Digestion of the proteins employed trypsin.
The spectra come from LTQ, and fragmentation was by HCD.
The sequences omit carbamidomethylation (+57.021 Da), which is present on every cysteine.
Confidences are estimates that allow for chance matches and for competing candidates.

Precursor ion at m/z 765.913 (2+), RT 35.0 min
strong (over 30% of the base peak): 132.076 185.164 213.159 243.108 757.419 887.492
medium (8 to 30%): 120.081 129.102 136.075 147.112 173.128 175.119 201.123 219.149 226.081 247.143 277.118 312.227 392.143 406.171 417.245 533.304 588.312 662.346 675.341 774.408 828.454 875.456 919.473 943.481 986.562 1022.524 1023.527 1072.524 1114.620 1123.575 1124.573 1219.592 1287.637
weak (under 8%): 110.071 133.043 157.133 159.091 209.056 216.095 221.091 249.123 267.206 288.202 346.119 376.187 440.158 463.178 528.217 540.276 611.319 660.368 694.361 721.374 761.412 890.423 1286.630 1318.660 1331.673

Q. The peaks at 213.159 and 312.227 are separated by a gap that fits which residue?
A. The two peaks differ by 99.068; this matches valine (V), residue mass 99.068.

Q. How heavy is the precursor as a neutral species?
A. Using (m/z − 1.00728) × 2, the mass is 1529.811 Da.

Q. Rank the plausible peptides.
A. VLVFEDAPSGVQAAK (prob. 0.99)

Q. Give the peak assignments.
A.
y1 147.11
y4 417.25
y7 660.37
y8 757.42
y9 828.45
y10 943.48
y11 1072.52
y12 1219.59
y13 1318.66
b2 213.16
b3 312.23
b7 774.41
y1-H2O 129.10
y2-NH3 201.12
a2 185.16
internal VF-CO 219.15
internal VF 247.14
internal FE-CO 249.12
internal FE 277.12
internal VFE 376.19
internal FED 392.14
internal FEDA 463.18
internal PSGVQA 540.28
Imm-F 120.08

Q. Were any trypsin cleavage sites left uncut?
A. None.

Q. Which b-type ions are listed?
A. b2, b3 and b7.

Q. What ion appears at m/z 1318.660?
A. The signal at m/z 1318.660 is annotated y13: the last 13 residues (VFEDAPSGVQAAK), charge 1+.

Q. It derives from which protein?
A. (DL)-glycerol-3-phosphatase 1, mitochondrial (GPP1, F4JTE7), residues 237 to 251; the same sequence is also encoded elsewhere (other genes: 2).